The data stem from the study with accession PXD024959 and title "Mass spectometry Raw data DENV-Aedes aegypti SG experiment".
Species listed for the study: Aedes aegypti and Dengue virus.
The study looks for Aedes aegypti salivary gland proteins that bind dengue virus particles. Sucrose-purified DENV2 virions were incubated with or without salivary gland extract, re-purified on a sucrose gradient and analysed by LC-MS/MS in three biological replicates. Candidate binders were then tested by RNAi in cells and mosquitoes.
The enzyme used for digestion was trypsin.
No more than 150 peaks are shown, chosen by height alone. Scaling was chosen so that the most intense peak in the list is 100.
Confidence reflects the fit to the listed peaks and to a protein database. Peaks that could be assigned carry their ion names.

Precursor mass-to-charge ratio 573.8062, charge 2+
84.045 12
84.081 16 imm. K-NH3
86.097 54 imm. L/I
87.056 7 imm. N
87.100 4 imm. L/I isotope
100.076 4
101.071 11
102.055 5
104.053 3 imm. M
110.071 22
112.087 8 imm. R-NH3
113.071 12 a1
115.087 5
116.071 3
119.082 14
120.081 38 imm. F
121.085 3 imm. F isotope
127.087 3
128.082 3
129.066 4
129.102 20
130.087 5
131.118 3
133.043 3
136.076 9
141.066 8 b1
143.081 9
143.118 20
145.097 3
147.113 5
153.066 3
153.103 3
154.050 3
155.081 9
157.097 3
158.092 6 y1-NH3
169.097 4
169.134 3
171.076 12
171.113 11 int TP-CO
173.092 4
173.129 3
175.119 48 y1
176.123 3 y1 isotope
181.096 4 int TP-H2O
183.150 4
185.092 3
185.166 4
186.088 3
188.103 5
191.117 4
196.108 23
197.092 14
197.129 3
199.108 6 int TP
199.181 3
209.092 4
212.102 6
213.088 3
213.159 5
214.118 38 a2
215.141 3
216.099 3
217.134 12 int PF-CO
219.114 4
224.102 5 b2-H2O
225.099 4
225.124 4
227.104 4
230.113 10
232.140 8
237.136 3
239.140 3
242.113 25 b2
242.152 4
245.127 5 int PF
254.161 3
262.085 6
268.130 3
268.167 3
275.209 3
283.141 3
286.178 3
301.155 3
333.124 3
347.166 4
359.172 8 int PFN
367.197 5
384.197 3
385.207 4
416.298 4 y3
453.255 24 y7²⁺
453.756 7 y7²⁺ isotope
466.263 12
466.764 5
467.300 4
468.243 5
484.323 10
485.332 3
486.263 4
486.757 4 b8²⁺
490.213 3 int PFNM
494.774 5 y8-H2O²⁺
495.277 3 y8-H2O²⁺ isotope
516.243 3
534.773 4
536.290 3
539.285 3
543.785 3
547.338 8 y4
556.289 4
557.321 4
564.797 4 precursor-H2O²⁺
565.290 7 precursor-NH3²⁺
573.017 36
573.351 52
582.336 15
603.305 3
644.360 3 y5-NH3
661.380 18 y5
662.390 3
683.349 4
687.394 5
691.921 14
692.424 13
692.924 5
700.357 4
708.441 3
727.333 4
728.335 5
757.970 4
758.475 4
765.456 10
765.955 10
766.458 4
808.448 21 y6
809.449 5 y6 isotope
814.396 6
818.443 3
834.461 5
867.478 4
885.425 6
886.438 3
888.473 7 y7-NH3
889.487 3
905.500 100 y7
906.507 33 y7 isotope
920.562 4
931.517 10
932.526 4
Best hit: [Delta:H(2)C(2)]-NTPFNMLKR
Match probability: 85%
Theoretical neutral mass: 1145.6015 Da
Backbone bonds with an ion: 7 of 8
Order taken from the database: L7-K8